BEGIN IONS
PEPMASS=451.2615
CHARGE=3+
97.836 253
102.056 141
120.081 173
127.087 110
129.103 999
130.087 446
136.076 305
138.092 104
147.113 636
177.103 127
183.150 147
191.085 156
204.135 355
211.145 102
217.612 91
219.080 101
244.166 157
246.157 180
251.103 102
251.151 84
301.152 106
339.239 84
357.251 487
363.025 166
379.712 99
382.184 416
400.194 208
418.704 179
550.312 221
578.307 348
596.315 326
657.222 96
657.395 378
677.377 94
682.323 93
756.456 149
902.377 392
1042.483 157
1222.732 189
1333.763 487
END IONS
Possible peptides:
* ENRPVVD[+57.0215]KPIK, weak
* ENRPVVDK[+57.0215]PIK, very weak
Positional isomers that this scan does not fully resolve.
Measured neutral mass: 1350.763 Da
Explained peaks (best match): y1-H2O (129.103) | y1 (147.113) | y3 (357.251) | y1-NH3 (130.087) | b3-H2O (382.184) | y5 (657.395) | b5-H2O (578.307) | b5 (596.315) | b3 (400.194) | y10 (1222.732) | y6 (756.456) | internal PI-CO (183.150) | a1 (102.056) | internal D[+57.0215]K (301.152) | internal PI (211.145) | b6-H2O (677.377) | y3-H2O (339.239)

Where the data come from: Biological source: Flavobacterium johnsoniae. The sample: strain: CJ1827 (streptomycin-resistant derivative of ATCC 17061); material: cell lysate; medium: Casitone Yeast Extract (CYE); extract: anti-GFP co-immunoprecipitation after DSSO cross-linking. For digestion, trypsin was used. Note that the instrument was Q Exactive Plus. Fragment m/z values are singly charged equivalents where a charge could be assigned, and as recorded otherwise.